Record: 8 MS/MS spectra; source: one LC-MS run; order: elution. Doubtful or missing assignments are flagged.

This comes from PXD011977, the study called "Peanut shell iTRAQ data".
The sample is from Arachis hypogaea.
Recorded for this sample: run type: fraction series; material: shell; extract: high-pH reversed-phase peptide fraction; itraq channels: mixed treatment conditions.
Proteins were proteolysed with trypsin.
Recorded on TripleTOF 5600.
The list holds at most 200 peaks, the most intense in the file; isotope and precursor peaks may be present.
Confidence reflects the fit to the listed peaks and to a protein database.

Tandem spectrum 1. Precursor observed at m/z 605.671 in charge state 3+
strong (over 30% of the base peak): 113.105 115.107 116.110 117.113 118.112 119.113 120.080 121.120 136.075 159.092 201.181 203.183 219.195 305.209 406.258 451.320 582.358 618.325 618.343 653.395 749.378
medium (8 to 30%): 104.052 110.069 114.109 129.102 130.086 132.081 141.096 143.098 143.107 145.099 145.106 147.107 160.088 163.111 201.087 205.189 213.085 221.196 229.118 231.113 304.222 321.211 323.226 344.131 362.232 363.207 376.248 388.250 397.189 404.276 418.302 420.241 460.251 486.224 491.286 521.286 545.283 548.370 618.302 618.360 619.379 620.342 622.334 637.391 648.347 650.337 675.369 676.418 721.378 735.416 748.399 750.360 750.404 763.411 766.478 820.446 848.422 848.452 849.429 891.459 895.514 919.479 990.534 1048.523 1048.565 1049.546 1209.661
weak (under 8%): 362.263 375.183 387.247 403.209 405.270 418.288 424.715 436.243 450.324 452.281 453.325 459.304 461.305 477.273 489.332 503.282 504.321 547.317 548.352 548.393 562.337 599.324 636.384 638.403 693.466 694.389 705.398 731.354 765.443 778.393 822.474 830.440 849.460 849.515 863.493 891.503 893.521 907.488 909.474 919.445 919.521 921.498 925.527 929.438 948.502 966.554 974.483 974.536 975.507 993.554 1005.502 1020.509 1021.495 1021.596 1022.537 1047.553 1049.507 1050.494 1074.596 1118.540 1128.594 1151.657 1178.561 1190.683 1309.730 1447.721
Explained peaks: 104.052 is imm M, 113.105 is tag reporter, 114.109 is tag reporter, 115.107 is tag reporter, 116.110 is tag reporter, 117.113 is tag reporter, 118.112 is tag reporter, 119.113 is tag reporter, 121.120 is tag reporter, 406.258 is b1+, 451.320 is y1+, 582.358 is y2+, 599.324 is precursor-H2O+++, 618.343 is b3+, 653.395 is y3+, 731.354 is b4-H2O+, 749.378 is b4+, 766.478 is y4+, 830.440 is b5-H2O+, 848.452 is b5+, 849.460 is b5+ 13C, 895.514 is y5+, 919.479 is b6+, 966.554 is y6+, 1048.523 is b7+
Best candidate: [iTRAQ8plex]-TPDMVAEIAMK[iTRAQ8plex] with an M+1 precursor
Posterior probability: 0.99
Formula: C65[13C]14H136N18[15N]2O23S2 | Monoisotopic mass: 1812.9939 Da | Cleavages seen: 9 of 10 | Neutral mass: 1813.991 Da (M+1 peak)

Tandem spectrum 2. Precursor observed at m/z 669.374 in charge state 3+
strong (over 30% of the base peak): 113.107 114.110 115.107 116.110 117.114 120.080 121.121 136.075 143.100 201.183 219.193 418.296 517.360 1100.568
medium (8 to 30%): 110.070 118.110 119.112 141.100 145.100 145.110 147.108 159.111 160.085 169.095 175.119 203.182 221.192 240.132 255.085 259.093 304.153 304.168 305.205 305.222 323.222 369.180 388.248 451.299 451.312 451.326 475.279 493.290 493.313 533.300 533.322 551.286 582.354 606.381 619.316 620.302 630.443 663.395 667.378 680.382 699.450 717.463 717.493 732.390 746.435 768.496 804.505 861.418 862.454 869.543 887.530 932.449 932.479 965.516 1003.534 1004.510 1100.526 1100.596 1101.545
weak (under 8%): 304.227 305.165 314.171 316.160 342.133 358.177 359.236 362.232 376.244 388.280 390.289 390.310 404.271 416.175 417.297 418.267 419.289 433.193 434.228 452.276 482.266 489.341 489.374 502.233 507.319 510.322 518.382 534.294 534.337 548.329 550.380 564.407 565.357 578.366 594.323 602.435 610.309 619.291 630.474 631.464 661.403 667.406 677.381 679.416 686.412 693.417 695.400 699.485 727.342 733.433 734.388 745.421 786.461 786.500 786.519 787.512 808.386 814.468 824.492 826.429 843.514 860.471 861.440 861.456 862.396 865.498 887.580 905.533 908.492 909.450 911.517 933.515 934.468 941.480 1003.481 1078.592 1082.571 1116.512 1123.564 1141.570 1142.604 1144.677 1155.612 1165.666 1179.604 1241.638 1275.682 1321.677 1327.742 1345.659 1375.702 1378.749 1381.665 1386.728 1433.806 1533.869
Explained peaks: 113.107 is tag reporter, 114.110 is tag reporter, 115.107 is tag reporter, 116.110 is tag reporter, 117.114 is tag reporter, 118.110 is tag reporter, 119.112 is tag reporter, 121.121 is tag reporter, 175.119 is y1+, 314.171 is AEL internal, 369.180 is PAAE internal, 390.310 is a1+, 416.175 is y3-NH3+, 418.296 is b1+, 482.266 is PAAEL internal, 489.374 is a2+, 517.360 is b2+, 619.316 is y5+, 630.443 is b3+, 699.485 is b4-H2O+, 717.493 is b4+, 732.390 is y6+, 786.500 is b5-H2O+, 804.505 is b5+, 861.418 is y7+, 932.479 is y8+, 1082.571 is y10-H2O+, 1100.568 is y10+, 1144.677 is b9+
Best candidate: [iTRAQ8plex]-LVLSSTPAAELSVEER with an M+1 precursor
Posterior probability: 0.99
Formula: C80[13C]7H149N22[15N]O30 | Monoisotopic mass: 2004.1046 Da | Cleavages seen: 11 of 15 | Organism: Arachis hypogaea | Neutral mass: 2005.100 Da (M+1 peak)

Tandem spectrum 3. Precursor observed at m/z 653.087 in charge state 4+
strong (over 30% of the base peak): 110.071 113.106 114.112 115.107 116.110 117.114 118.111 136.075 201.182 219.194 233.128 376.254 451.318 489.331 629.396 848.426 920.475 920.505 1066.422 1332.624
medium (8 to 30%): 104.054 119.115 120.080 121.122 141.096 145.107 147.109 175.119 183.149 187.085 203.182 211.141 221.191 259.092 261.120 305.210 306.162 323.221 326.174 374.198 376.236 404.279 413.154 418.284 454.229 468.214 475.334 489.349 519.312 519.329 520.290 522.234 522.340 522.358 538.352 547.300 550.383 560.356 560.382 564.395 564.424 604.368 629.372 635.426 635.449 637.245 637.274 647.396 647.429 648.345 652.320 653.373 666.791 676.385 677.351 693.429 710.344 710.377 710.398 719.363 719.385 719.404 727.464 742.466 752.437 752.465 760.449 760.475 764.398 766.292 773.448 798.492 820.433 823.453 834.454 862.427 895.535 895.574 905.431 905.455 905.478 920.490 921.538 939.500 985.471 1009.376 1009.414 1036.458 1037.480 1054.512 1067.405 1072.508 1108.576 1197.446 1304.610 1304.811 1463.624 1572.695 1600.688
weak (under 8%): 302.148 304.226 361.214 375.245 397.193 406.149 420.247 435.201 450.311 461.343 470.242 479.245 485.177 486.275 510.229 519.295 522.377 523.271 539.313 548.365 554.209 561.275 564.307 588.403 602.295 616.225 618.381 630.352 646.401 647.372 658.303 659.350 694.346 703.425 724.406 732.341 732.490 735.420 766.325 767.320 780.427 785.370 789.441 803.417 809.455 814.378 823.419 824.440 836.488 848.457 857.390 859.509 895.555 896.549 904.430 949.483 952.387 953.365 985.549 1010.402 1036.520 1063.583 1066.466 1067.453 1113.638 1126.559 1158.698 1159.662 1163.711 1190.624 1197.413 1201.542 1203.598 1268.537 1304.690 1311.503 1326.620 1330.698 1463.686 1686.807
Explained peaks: 104.054 is imm M, 110.071 is imm H, 113.106 is tag reporter, 114.112 is tag reporter, 115.107 is tag reporter, 116.110 is tag reporter, 117.114 is tag reporter, 118.111 is tag reporter, 119.115 is tag reporter, 121.122 is tag reporter, 136.075 is imm Y, 305.210 is tag ion, 404.279 is b1+, 451.318 is y1+, 485.177 is EHSM internal, 519.312 is b2+, 522.358 is y2+, 630.352 is y8-NH3++, 635.449 is y3+, 648.345 is b3+, 666.791 is b9++, 719.385 is b4+, 798.492 is y4+, 803.417 is y11-H2O++, 820.433 is a5+, 848.426 is b5+, 857.390 is b12++, 895.555 is y5+, 985.471 is b6+, 1036.520 is y15-H2O++, 1054.512 is b7-H2O+, 1072.508 is b7+, 1304.610 is a9+, 1332.624 is b9+, 1463.624 is b10+, 1572.695 is a11+, 1600.688 is b11+
Best candidate: [iTRAQ8plex]-VDEAEHSMEMHLPYLAK[iTRAQ8plex] with an M+1 precursor
Posterior probability: 0.99
Formula: C101[13C]14H182N28[15N]2O34S2 | Monoisotopic mass: 2607.3287 Da | Cleavages seen: 15 of 16 | Organism: Arachis hypogaea | Neutral mass: 2608.319 Da (M+1 peak)

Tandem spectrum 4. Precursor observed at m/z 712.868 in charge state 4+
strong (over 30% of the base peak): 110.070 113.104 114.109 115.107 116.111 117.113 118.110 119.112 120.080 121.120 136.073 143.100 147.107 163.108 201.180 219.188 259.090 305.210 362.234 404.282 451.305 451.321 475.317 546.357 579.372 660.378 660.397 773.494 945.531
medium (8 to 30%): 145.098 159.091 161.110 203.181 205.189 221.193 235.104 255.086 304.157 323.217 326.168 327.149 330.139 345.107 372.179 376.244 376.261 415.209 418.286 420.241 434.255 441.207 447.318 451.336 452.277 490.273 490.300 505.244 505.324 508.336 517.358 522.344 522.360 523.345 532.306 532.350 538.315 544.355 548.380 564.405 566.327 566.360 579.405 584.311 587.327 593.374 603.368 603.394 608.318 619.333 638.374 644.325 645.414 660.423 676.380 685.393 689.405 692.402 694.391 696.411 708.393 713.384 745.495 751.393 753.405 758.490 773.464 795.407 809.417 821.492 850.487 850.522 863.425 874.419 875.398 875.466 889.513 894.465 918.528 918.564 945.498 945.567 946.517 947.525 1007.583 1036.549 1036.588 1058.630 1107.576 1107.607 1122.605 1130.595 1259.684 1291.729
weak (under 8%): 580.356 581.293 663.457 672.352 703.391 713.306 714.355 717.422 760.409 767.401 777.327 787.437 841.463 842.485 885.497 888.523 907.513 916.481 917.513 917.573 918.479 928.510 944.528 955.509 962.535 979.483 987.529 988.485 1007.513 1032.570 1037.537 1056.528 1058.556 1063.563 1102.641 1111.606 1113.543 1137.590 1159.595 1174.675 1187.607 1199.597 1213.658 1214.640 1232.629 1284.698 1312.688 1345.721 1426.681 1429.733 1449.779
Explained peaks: 113.104 is tag reporter, 114.109 is tag reporter, 115.107 is tag reporter, 116.111 is tag reporter, 117.113 is tag reporter, 118.110 is tag reporter, 119.112 is tag reporter, 121.120 is tag reporter, 305.210 is tag ion, 345.107 is DGGD internal, 362.234 is b1+, 447.318 is a2+, 451.321 is y1+, 475.317 is b2+, 505.324 is y2-NH3+, 522.360 is y2+, 546.357 is b3+, 579.372 is y3+, 603.368 is b4+, 660.397 is b5+, 676.380 is y4-H2O+, 694.391 is y4+, 773.494 is b6+, 841.463 is y5+, 888.523 is b7+, 928.510 is b8-NH3+, 945.531 is b8+, 1058.630 is b9+, 1113.543 is y20-H2O++, 1259.684 is b11+
Best candidate: [iTRAQ8plex]-GLAGGLN[Deamidated]GLNSSAMIDGGDFDGAK[iTRAQ8plex] with an M+2 precursor
Posterior probability: 0.90
Formula: C107[13C]14H196N32[15N]2O42S | Monoisotopic mass: 2845.4377 Da | Cleavages seen: 15 of 23 | Organism: Arachis hypogaea | Neutral mass: 2847.443 Da (M+2 peak)

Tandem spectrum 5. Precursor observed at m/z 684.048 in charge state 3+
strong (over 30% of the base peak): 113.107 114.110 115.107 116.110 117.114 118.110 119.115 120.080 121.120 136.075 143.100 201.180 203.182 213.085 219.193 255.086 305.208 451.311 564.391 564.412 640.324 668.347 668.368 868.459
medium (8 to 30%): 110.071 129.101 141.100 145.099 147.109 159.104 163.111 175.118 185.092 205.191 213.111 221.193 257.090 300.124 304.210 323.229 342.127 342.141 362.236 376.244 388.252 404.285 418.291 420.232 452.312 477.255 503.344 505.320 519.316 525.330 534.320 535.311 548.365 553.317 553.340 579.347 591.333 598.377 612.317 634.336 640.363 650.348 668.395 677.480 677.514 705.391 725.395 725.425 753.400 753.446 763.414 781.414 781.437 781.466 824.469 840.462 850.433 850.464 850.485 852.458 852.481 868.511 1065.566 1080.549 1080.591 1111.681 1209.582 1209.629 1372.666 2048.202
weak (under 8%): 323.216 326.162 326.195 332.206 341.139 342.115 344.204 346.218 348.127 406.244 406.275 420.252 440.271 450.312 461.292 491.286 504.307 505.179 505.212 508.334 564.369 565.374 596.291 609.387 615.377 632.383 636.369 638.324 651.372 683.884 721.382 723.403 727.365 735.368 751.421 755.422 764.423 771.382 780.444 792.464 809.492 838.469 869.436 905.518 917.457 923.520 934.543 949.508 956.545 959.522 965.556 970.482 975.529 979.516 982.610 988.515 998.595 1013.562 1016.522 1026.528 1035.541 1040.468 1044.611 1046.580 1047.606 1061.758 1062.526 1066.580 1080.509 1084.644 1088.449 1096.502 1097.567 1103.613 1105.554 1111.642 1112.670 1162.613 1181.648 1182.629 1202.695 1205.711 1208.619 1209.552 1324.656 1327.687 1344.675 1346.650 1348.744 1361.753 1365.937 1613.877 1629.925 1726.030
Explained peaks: 113.107 is tag reporter, 114.110 is tag reporter, 115.107 is tag reporter, 116.110 is tag reporter, 117.114 is tag reporter, 118.110 is tag reporter, 119.115 is tag reporter, 121.120 is tag reporter, 136.075 is imm Y, 305.208 is tag ion, 342.127 is PDE internal, 451.311 is y1+, 452.312 is y1+ 13C, 525.330 is a2+, 535.311 is b2-H2O+, 553.317 is b2+, 564.412 is y2+, 591.333 is y7++, 640.363 is a3+, 650.348 is b3-H2O+, 668.347 is b3+, 677.480 is y3+, 763.414 is b4-H2O+, 764.423 is b4-H2O+ 13C, 781.437 is b4+, 850.464 is b5-H2O+, 868.459 is b5+, 1062.526 is b7-H2O+, 1080.549 is b7+, 1181.648 is y7+, 1209.582 is b8+, 1372.666 is b9+
Best candidate: [iTRAQ8plex]-TFDLSPDEYILK[iTRAQ8plex] with an M+1 precursor
Posterior probability: 0.99
Formula: C81[13C]14H149N19[15N]2O28 | Monoisotopic mass: 2048.1291 Da | Cleavages seen: 9 of 11 | Organism: Arachis hypogaea | Neutral mass: 2049.122 Da (M+1 peak)

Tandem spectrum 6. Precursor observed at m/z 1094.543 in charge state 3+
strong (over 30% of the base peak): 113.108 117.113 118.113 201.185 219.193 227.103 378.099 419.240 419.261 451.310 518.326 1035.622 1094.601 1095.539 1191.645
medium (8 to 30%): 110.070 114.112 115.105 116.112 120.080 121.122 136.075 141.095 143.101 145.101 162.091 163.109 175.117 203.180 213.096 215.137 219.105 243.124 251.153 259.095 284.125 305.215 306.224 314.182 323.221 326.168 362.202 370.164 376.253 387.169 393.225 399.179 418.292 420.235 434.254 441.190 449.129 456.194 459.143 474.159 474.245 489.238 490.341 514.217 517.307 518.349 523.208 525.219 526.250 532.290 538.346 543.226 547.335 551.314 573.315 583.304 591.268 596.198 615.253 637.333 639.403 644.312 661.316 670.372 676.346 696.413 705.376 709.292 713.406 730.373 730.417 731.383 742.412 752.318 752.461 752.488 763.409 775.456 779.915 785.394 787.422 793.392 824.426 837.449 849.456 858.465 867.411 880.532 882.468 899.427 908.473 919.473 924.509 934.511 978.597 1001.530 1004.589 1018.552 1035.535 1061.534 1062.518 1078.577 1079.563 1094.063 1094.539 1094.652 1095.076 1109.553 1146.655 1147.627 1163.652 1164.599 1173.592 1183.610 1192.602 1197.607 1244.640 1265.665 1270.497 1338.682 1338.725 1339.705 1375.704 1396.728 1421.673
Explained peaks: 113.108 is tag reporter, 114.112 is tag reporter, 115.105 is tag reporter, 116.112 is tag reporter, 117.113 is tag reporter, 118.113 is tag reporter, 121.122 is tag reporter, 284.125 is EGP internal, 305.215 is tag ion, 378.099 is M[Oxidation]DD internal, 419.261 is b1+, 451.310 is y1+, 490.341 is a2+, 518.326 is b2+, 538.346 is y2+, 639.403 is y3+, 730.417 is b4+, 752.488 is y4+, 787.422 is b5+, 934.511 is b6+, 978.597 is y6+, 1035.622 is y7+, 1061.534 is b8-NH3+, 1146.655 is y8-H2O+, 1147.627 is y8-NH3+, 1163.652 is a9+, 1191.645 is b9+, 1265.665 is y9+, 1338.725 is b10+, 1396.728 is y10+
Best candidate: [iTRAQ8plex]-NVPN[Deamidated]GFGSIFAM[Oxidation]DDVMTEGPELTSK[iTRAQ8plex]
Posterior probability: 0.75
Not ruled out: [iTRAQ8plex]-NVPN[Deamidated]GFGSIFAMDDVM[Oxidation]TEGPELTSK[iTRAQ8plex] (confidence 0.25)
Neutral mass: 3280.607 Da

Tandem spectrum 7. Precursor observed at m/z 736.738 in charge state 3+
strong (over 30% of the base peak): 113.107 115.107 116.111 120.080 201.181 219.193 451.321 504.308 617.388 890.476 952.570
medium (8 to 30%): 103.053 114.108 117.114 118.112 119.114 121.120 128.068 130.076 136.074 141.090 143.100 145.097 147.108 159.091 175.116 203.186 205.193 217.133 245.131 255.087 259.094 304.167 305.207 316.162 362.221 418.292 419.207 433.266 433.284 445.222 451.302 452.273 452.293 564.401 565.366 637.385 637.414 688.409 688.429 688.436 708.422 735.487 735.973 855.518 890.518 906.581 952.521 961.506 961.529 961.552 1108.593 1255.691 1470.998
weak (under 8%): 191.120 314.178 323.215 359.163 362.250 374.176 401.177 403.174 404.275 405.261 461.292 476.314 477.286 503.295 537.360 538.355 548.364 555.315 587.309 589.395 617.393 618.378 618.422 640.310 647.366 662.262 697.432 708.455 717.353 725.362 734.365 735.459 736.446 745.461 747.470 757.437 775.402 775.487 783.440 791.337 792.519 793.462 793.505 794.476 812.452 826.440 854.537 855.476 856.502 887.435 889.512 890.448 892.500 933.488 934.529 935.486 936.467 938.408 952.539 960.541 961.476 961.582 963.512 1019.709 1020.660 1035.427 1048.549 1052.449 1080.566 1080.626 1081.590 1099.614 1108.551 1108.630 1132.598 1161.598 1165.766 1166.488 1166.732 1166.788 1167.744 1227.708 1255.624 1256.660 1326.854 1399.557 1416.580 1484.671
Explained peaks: 113.107 is tag reporter, 114.108 is tag reporter, 115.107 is tag reporter, 116.111 is tag reporter, 117.114 is tag reporter, 118.112 is tag reporter, 119.114 is tag reporter, 121.120 is tag reporter, 159.091 is imm W, 433.266 is b2+, 451.321 is y1+, 476.314 is a3+, 504.308 is b3+, 589.395 is a4+, 617.393 is b4+, 637.385 is y2+, 688.429 is b5+, 708.422 is y3+, 757.437 is b6-H2O+, 855.518 is y4+, 890.476 is b7+, 952.570 is y5+, 961.529 is b8+, 1099.614 is y6+, 1108.593 is b9+
Best candidate: [iTRAQ8plex]-GAALASDAFFPFAWK[iTRAQ8plex] with an M+1 precursor
Posterior probability: 0.99
Formula: C93[13C]14H155N23[15N]2O25 | Monoisotopic mass: 2206.2036 Da | Cleavages seen: 12 of 14 | Neutral mass: 2207.192 Da (M+1 peak)

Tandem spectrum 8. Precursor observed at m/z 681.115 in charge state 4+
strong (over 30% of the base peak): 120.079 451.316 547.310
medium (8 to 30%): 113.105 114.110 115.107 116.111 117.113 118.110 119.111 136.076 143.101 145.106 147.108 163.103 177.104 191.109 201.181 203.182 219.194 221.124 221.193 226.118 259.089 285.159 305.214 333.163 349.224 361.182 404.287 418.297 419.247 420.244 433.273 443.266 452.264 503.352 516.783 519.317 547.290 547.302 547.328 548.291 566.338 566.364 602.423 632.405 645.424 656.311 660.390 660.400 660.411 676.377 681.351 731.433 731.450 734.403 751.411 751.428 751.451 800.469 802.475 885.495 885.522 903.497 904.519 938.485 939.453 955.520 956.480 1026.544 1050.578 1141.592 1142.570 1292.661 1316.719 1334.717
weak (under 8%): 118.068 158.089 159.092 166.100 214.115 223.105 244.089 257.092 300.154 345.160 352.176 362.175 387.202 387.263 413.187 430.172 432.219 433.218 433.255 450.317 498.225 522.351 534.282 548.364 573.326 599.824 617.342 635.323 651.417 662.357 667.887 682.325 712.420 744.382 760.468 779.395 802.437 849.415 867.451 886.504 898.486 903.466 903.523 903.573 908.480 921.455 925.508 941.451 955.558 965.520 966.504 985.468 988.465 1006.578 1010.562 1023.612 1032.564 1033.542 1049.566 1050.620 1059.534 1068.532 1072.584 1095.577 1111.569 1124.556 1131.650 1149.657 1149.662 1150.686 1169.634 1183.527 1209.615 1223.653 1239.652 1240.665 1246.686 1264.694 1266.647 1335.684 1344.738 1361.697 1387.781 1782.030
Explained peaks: 113.105 is tag reporter, 114.110 is tag reporter, 115.107 is tag reporter, 116.111 is tag reporter, 117.113 is tag reporter, 118.110 is tag reporter, 119.111 is tag reporter, 305.214 is tag ion, 433.273 is b1+, 451.316 is y1+, 519.317 is a2+, 547.310 is b2+, 566.338 is y2+, 632.405 is a3+, 660.400 is b3+, 731.433 is b4+, 734.403 is y4-NH3+, 751.428 is y4+, 802.475 is b5+, 885.522 is b6-H2O+, 898.486 is y5+, 903.523 is b6+, 938.485 is y6-NH3+, 955.520 is y6+, 1026.544 is y7+, 1032.564 is b7-H2O+, 1033.542 is b7-NH3+, 1050.578 is b7+, 1124.556 is y8-NH3+, 1131.650 is b8-H2O+, 1141.592 is y8+, 1149.657 is b8+, 1246.686 is b9-NH3+, 1316.719 is b10-H2O+, 1334.717 is b10+
Best candidate: [iTRAQ8plex]-QNLAATFVNAFVN[Deamidated]AGFGQDK[iTRAQ8plex]
Posterior probability: 0.55
Not ruled out: [iTRAQ8plex]-QNLAATFVNAFVNAGFGQDK[iTRAQ8plex] with an M+1 precursor (confidence 0.20); [iTRAQ8plex]-QNLAATFVN[Deamidated]AFVNAGFGQDK[iTRAQ8plex] (confidence 0.10)
Organism: Arachis hypogaea | Neutral mass: 2720.431 Da